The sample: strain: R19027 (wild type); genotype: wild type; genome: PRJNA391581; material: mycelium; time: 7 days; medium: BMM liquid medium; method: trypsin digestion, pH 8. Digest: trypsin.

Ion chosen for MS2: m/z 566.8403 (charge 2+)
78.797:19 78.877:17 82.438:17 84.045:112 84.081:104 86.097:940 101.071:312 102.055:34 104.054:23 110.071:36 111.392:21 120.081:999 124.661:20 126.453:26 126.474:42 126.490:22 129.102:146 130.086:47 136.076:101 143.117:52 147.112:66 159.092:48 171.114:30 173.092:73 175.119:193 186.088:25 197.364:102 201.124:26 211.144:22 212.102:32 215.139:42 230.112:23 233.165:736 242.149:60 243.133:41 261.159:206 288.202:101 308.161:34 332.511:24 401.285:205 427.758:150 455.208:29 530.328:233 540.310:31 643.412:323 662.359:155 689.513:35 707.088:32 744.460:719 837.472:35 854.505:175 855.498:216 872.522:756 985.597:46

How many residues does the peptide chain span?
The peptide is 9 residues long.

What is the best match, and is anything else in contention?
FLQTLEIIR (0.99)

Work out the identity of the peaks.
175.119 = y1, 288.202 = y2, 401.285 = y3, 530.328 = y4, 643.412 = y5, 744.460 = y6, 872.522 = y7, 985.597 = y8, 261.159 = b2, 854.505 = y7-H2O, 855.498 = y7-NH3, 427.758 = y7-H2O²⁺, 233.165 = a2, 212.102 = int QT-H2O, 215.139 = int TL, 230.112 = int QT, 242.149 = int LQ, 243.133 = int LE, 84.045 = imm. E-H2O, 86.097 = imm. L/I, 101.071 = imm. Q, 102.055 = imm. E, 120.081 = imm. F